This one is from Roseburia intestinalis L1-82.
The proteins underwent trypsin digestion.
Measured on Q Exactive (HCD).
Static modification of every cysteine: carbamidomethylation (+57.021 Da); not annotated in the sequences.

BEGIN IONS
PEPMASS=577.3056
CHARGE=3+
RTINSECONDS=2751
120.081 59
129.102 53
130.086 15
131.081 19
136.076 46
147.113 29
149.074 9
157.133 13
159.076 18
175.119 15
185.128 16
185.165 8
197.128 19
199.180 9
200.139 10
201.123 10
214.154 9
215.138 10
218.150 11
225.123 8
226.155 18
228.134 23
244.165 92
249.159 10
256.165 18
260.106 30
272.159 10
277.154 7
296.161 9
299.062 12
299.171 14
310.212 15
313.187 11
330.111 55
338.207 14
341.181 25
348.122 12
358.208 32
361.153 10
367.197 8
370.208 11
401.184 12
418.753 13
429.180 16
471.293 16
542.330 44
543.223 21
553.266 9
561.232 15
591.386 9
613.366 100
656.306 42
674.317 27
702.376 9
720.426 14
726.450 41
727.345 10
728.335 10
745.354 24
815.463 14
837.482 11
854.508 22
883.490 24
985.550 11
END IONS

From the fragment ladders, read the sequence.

The 3+ precursor ion, m/z 577.3056, has neutral mass 1728.895 Da.

y series, read from the C-terminus, beginning at water plus a proton (19.018):
y1 147.113: +128.095 = K
y2 244.165: +97.052 = P
y3 358.208: +114.043 = N
y4 471.293: +113.085 = L/I
y5 542.330: +71.037 = A
y6 613.366: +71.036 = A
y7 726.450: +113.084 = L/I
y8 854.508: +128.058 = Q
y9 985.550: +131.042 = M
From the last y ion to the intact peptide (MH+): 744.35 = an open gap

The b ions, taken from the N-terminus, build up from a proton (1.007):
b ion 348.122: +347.115 = an open gap
b ion 561.232: +213.110 = a gap that may be G + R, or N + V (this step gives no order)
b ion 674.317: +113.085 = L/I
b ion 745.354: +71.037 = A

Together the steps give <gap 347.115><gap 213.110>LAMQLAALNPK, with each open stretch written as its mass. L = Leu or Ile.

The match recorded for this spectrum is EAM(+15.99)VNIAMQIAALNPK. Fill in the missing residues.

The gap of 347.115 is EAM(+15.99), calculated 347.115.
The gap of 213.110 is VN, calculated 213.111.
Calculated mass 1728.890 Da; observed 1728.895 Da.

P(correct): 0.99
Peak labels: 613.366 is y6, 244.165 is y2, 330.111 is b3-H2O, 129.102 is y1-H2O, 542.330 is y5, 656.306 is b6-H2O, 726.450 is y7, 358.208 is y3, 260.106 is int(MQ), 147.113 is y1, 674.317 is b6, 341.181 is y3-NH3, 745.354 is b7, 228.134 is int(NI), 854.508 is y8, 543.223 is b5-H2O, 226.155 is y2-H2O, 256.165 is int(IAA), 185.128 is int(IA), 471.293 is y4, 429.180 is b4-H2O, 130.086 is y1-NH3, 561.232 is b5, 299.171 is int(NIA), 157.133 is int(IA-CO), 348.122 is b3, 313.187 is int(QIA), 837.482 is y8-NH3, 370.208 is int(AALN), 985.550 is y9, 200.139 is int(NI-CO), 727.345 is b7-H2O, 728.335 is b7-NH3, 361.153 is int(M(+15.99)VN)